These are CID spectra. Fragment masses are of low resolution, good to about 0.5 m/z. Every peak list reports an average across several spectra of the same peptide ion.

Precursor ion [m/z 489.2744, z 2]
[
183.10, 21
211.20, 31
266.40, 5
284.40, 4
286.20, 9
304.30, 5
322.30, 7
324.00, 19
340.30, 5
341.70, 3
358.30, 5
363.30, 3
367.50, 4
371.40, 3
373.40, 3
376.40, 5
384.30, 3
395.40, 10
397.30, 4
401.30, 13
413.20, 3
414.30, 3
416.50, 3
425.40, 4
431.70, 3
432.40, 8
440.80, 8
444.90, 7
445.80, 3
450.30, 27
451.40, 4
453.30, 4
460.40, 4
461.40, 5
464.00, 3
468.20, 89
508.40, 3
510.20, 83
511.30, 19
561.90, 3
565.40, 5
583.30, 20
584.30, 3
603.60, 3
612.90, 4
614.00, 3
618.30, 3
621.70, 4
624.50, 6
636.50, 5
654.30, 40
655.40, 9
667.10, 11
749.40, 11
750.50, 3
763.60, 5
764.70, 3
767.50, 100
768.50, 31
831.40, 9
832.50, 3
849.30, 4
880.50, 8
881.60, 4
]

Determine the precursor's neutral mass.
976.534 Da, i.e. (m/z − 1.00728) × 2.

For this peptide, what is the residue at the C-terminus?
Lysine [K].

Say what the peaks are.
y_7 767.50 | y_4 468.20 | b_5 510.20 | y_6 654.30 | b_2 211.20 | y_7 isotope 768.50 | y_4-H2O 450.30 | a_2 183.10 | y_5 583.30 | b_5 isotope 511.30 | b_3 324.00 | y_7-H2O 749.40 | b_4 395.40 | y_6 isotope 655.40 | b_8 831.40 | y_8 880.50 | y_8 2+ 440.80 | y_4-H2O isotope 451.40 | y_8 isotope 881.60 | y_5 isotope 584.30 | b_8 isotope 832.50

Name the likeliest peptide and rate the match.
PLLADPSHK, 0.99

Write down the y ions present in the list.
y4, y5, y6, y7 and y8.

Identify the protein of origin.
Peroxiredoxin tpx1 (tpx1, O74887), residues 99 to 107.

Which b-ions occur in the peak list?
b2, b3, b4, b5 and b8.

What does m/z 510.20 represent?
Assignment for m/z 510.20: b_5, i.e. the first 5 residues (PLLAD), charge 1+.